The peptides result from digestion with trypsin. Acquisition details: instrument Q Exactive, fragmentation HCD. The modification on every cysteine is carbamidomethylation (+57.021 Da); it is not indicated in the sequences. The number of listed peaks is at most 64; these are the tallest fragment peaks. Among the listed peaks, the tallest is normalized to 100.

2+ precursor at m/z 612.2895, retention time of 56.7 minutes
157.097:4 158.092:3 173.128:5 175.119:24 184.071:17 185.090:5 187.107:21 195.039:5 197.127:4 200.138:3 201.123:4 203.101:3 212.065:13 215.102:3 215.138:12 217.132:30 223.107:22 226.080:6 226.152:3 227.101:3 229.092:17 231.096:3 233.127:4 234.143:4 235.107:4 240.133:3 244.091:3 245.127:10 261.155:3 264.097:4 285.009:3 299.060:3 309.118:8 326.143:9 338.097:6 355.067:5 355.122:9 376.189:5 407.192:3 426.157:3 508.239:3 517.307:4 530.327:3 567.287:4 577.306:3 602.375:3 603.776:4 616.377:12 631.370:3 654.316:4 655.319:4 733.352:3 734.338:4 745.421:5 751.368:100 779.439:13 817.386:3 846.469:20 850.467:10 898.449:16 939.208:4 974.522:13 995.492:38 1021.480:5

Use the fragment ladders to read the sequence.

The 2+ precursor at m/z 612.2895 corresponds to a neutral mass of 1222.564 Da.

The y-ion series, read from the C-terminus, with a start of 19.018 (water plus a proton):
y1 175.119: +156.101 = R
y? 567.287: +392.168 = unidentified residues
y? 654.316: +87.029 = S
y? 751.368: +97.052 = P
y? 898.449: +147.081 = F
y? 995.492: +97.043 = P
Last y -> MH+ (whole peptide): 228.08 = maybe M + P, or N + N; order not shown

b ladder as read from the N-terminus, with a proton (1.007) as the base:
b2 229.092: +228.085 = maybe M + P, or N + N; order not shown
b3 326.143: +97.051 = P

So far the sequence reads [gap 228.085]PFPS[gap 392.168]R, with masses in place of the unread parts.

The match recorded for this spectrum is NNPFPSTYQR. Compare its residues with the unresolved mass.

228.085 = NN (calculated 228.086)
392.168 = TYQ (calculated 392.170)
The peptide's calculated mass is 1222.573 Da.

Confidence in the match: fairly high
Assigned peaks: y1+ (175.12) | y4+ (567.29) | y5+ (654.32) | y6+ (751.37) | y6++ (376.19) | y7+ (898.45) | y8+ (995.49) | b2+ (229.09) | b3+ (326.14) | y1-NH3+ (158.09) | y6-H2O+ (733.35) | y6-NH3+ (734.34) | b2-NH3+ (212.07) | b3-NH3+ (309.12) | precursor-NH3++ (603.78) | internal PS-CO (157.10) | internal PS (185.09) | internal PF-CO (217.13) | internal PF (245.13)